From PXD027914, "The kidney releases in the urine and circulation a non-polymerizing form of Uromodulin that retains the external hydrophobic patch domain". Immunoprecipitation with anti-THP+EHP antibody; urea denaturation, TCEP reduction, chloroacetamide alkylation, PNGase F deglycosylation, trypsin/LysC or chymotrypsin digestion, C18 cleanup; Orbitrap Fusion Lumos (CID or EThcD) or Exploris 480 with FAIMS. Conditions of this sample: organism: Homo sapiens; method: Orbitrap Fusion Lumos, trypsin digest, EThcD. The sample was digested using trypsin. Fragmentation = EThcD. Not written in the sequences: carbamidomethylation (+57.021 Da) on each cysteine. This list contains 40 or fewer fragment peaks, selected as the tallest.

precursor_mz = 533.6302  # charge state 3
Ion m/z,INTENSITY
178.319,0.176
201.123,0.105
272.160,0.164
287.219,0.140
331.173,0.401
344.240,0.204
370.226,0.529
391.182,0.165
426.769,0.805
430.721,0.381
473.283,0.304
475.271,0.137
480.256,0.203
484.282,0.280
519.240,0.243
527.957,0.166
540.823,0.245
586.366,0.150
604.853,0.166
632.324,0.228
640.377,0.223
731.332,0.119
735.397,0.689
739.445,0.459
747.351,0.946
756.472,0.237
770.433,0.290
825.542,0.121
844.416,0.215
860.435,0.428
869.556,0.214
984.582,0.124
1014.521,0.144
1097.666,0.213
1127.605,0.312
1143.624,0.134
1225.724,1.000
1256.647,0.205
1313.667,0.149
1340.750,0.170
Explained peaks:
391.182  y3
519.240  y4
632.324  y5
747.351  y6
860.435  y7
430.721  y7 2+
480.256  y8 2+
1143.624  y10
731.332  z6
844.416  z7
1014.521  z9
1127.605  z10
1256.647  z11
1313.667  z12
640.377  b6
739.445  b7
370.226  b7 2+
426.769  b8 2+
484.282  b9 2+
540.823  b10 2+
604.853  b11 2+
287.219  c2
344.240  c3
473.283  c4
586.366  c5
756.472  c7
869.556  c8
984.582  c9
1097.666  c10
1225.724  c11
1340.750  c12
735.397  c13 2+
527.957  precursor-NH3 3+
Best match: LRGEIAVLDIQDEK
ID confidence: 99%
Molecular formula: C69H119N19O24
Calculated mass: 1597.8675 Da
Explained intensity: 88%
Backbone bonds with an ion: 12 of 13
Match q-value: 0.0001
Observed mass: 1597.869 Da